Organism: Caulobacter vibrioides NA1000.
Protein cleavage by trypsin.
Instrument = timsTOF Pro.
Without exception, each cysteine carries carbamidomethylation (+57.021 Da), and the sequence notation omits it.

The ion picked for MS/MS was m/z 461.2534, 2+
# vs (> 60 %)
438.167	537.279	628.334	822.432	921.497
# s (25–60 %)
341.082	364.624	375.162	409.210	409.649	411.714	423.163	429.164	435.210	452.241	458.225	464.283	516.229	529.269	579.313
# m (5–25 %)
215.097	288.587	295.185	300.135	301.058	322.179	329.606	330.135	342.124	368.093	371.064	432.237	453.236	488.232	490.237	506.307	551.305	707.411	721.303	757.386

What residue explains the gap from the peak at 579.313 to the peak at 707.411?
The distance between the peaks is 128.098, which fits the residue mass of lysine (K), 128.095.

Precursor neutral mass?
920.492 Da, i.e. (m/z − 1.00728) × 2.

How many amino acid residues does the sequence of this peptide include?
Length: 8 residues.

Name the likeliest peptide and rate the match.
VDKDVAFK
Match probability: 99%
Next best: none in contention

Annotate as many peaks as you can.
m/z 628.334: b6+
m/z 822.432: y7+
m/z 921.497: precursor+
m/z 464.283: y4+
m/z 579.313: y5+
m/z 411.714: y7++
m/z 458.225: b4+
m/z 707.411: y6+
m/z 757.386: b7-H2O+

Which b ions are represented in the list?
b4 and b6.

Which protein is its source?
Acyl-CoA dehydrogenase (CCNA_02563, A0A0H3C9E8), residues 394 to 401.

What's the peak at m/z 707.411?
You are looking at y6+ at m/z 707.411, which corresponds to the last 6 residues (KDVAFK), charge 1+.

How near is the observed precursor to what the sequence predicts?
A theoretical m/z of 461.2556 puts the error at -4.9 ppm.